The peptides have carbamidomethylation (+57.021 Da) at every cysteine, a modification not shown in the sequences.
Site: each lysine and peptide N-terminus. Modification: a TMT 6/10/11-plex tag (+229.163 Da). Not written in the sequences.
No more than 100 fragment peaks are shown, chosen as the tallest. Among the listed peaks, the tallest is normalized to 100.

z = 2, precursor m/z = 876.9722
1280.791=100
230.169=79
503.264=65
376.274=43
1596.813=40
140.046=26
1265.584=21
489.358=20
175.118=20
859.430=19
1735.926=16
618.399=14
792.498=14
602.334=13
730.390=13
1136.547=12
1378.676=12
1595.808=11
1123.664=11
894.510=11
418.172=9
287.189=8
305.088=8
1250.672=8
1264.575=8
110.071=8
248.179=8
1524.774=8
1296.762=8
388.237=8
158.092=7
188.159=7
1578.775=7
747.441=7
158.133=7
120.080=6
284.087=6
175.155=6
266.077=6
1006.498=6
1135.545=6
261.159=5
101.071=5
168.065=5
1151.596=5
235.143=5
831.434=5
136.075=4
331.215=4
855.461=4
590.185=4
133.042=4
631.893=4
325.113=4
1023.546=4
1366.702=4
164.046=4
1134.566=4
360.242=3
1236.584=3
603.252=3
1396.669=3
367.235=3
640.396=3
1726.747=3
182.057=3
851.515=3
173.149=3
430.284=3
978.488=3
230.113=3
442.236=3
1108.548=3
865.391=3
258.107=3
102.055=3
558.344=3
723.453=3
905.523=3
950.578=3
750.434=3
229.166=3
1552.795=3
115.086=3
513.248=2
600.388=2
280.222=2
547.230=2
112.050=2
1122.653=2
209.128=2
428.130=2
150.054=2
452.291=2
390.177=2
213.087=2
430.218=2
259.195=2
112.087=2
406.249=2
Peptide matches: {"GTDVQEFEEIK": "99%"}
Mass error: -2.8 ppm; Explained intensity: 40%; Protein: Uncharacterized protein (NEMVEDRAFT_v1g245671, A7SJH9); Location: 121-131; Organism: Nematostella vectensis; Precursor neutral mass: 1751.930 Da; Order taken from the database: none
Peak assignments:
- 230.169: tag ion
- 503.264: b_3
- 376.274: y_1
- 489.358: y_2
- 859.430: b_6
- 618.399: y_3
- 602.334: b_4
- 730.390: b_5
- 894.510: y_5
- 287.189: b_1
- 1250.672: y_8
- 1264.575: b_9
- 388.237: b_2
- 747.441: y_4
- 120.080: imm. F
- 1006.498: b_7
- 1135.545: b_8
- 101.071: imm. Q
- 831.434: a_6
- 1023.546: y_6
- 360.242: a_2
- 1236.584: a_9
- 102.055: imm. E
- 600.388: y_3-H2O
- 259.195: a_1

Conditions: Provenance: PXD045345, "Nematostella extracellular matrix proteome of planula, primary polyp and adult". The sample was sourced from Nematostella vectensis. Sample conditions: material: decellularized mesoglea (extracellular matrix). Digestion enzyme: trypsin. What were the spectra measured on? Q Exactive.